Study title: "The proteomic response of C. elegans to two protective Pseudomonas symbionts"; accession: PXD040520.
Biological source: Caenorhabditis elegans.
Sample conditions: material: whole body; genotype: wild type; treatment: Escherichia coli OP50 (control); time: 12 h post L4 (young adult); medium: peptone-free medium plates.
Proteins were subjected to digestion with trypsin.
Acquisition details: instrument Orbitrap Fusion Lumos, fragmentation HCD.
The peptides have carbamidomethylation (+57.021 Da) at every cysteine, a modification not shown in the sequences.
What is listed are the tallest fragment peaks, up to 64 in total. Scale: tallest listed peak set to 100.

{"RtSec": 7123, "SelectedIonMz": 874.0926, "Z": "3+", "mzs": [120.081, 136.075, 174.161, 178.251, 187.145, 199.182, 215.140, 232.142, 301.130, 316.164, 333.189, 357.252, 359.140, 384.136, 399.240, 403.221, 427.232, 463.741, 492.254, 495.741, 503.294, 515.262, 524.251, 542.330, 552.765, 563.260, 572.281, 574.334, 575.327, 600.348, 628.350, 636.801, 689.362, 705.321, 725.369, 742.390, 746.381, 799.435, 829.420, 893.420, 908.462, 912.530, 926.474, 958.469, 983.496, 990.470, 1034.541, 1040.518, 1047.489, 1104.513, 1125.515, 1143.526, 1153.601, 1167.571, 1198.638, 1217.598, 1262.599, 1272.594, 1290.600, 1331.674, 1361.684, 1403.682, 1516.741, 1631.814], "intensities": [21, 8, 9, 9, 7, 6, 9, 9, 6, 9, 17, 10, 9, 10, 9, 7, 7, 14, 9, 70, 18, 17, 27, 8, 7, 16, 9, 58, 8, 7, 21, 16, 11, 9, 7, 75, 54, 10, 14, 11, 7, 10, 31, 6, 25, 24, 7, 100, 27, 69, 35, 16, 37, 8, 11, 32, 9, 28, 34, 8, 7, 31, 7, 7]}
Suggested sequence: TIYHLNPCGSFIIGGPM[Oxidation]GDAGLTGR, probability 0.99
Mods: oxidation on M17; Chemical formula: C114H178N32O35S2; Theoretical neutral mass: 2619.2574 Da; Error: -0.5 ppm; Explained intensity: 85%; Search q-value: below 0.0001; Neutral mass: 2619.256 Da; Order not fixed by the main ion series: T1-I2, Y3-H4, P7-S10, G21-L22, G24-R25
Ion assignments:
ion	m/z
immonium F	120.081
immonium Y	136.075
a_2	187.145
b_2	215.140
y_2	232.142
int(YH)	301.130
y_3-NH3	316.164
y_3	333.189
int(GGPM[Oxidation])	359.140
y_10-CH4SO++	463.741
y_11-CH4SO++	492.254
y_10++	495.741
y_5	503.294
b_4	515.262
y_11++	524.251
y_12++	552.765
b_10-H2O++	563.260
y_6	574.334
a_5	600.348
b_5	628.350
b_11-H2O++	636.801
y_7	689.362
b_6-NH3	725.369
b_6	742.390
y_8	746.381
y_9-CH4SO	829.420
y_9	893.420
y_10-CH4SO	926.474
y_11-CH4SO	983.496
y_10	990.470
y_12-CH4SO	1040.518
y_11	1047.489
y_12	1104.513
b_10-H2O	1125.515
b_10	1143.526
y_13-CH4SO	1153.601
y_13	1217.598
a_11	1262.599
b_11-H2O	1272.594
b_11	1290.600
b_12	1403.682